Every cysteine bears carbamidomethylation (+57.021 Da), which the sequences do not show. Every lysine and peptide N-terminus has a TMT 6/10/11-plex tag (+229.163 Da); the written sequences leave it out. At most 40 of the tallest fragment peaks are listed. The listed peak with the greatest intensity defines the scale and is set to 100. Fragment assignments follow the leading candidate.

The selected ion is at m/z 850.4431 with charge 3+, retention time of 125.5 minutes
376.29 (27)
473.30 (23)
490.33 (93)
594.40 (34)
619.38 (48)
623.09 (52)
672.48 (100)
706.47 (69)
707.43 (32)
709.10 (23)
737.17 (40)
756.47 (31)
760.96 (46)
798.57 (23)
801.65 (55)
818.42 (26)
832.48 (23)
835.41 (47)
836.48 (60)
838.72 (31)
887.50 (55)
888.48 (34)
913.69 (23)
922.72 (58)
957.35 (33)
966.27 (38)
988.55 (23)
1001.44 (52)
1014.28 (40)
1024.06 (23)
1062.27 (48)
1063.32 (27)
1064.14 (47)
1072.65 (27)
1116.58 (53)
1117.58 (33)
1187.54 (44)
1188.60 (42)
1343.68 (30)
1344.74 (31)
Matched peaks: 376.29 = y1; 490.33 = y2; 619.38 = y3; 706.47 = y4; 835.41 = y5; 756.47 = b5; 887.50 = b6; 988.55 = b7; 1116.58 = b8; 1187.54 = b9; 594.40 = b9++; 623.09 = b10++; 1343.68 = b11; 672.48 = b11++; 737.17 = b12++; 801.65 = b13++; 922.72 = b15++; 966.27 = b16++; 473.30 = y2-NH3; 818.42 = y5-NH3; 709.10 = y11-NH3++; 913.69 = b15-H2O++; 707.43 = y4 M+1; 888.48 = b6 M+1; 1117.58 = b8 M+1
Leading candidate: NIADLMTQAGVEELESENK
ID confidence: 99%
PTMs: only the fixed ones
Precursor mass error: -0.8 ppm
Bond coverage: 14 of 18
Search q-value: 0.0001

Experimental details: The sample under study is from Homo sapiens. Experimental condition: fraction: 5. Proteins were digested with trypsin. Setup: Orbitrap Fusion Lumos, CID. Fragment m/z values are accurate only to about 0.5.